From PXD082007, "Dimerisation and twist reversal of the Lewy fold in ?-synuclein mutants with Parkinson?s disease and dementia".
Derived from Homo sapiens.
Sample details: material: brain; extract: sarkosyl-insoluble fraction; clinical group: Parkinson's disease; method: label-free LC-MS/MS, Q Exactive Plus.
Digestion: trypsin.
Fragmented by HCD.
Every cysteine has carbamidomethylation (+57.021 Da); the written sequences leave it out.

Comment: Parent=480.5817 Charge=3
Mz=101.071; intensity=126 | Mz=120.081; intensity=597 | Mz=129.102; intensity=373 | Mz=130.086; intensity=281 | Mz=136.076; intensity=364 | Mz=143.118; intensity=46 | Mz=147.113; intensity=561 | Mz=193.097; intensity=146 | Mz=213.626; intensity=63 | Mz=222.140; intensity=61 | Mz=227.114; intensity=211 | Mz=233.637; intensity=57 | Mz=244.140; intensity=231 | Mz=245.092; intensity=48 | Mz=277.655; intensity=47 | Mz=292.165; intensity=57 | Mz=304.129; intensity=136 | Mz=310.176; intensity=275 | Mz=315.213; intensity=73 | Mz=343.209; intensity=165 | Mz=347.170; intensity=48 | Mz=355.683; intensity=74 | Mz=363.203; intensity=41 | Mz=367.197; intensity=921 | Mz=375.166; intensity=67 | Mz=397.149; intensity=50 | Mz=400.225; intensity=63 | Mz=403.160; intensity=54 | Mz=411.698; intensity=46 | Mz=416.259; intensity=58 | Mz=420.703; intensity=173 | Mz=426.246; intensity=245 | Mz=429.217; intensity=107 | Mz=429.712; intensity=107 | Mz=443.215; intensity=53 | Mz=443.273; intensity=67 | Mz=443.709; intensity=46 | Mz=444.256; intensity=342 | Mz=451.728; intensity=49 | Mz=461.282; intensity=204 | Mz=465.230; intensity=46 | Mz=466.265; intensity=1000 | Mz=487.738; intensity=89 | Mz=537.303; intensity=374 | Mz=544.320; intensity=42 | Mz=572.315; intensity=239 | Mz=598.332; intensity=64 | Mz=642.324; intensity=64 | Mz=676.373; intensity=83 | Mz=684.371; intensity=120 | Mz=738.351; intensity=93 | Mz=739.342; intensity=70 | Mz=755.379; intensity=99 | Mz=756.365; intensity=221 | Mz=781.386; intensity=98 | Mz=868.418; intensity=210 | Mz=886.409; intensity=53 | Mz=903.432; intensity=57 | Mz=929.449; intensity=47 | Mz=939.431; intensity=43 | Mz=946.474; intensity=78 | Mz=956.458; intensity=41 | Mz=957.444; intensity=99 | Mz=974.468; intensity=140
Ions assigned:
101.071  immonium Q
120.081  immonium F
129.102  y1-H2O
130.086  y1-NH3
136.076  immonium Y
147.113  y1
213.626  b4-H2O^2+
227.114  b2-NH3
233.637  y4^2+
244.140  b2
245.092  internal N[Ammonia-loss]F
277.655  b5-H2O^2+
292.165  y2-H2O
310.176  y2
315.213  a3
343.209  b3
367.197  y3
403.160  internal SN[Ammonia-loss]FA
416.259  a4
426.246  b4-H2O
443.215  b8-H2O^2+
443.709  b8-NH3^2+
444.256  b4
466.265  y4
487.738  b9^2+
537.303  y5
544.320  a5
572.315  b5
642.324  b6-NH3
684.371  y6
738.351  b7-H2O
739.342  b7-NH3
756.365  b7
781.386  y7
868.418  y8
886.409  b8-NH3
903.432  b8
946.474  a9
956.458  b9-H2O
957.444  b9-NH3
974.468  b9
Top hit: SRVTQSN[Ammonia-loss]FAVGYK - moderate, 70%
Precursor neutral mass: 1438.723 Da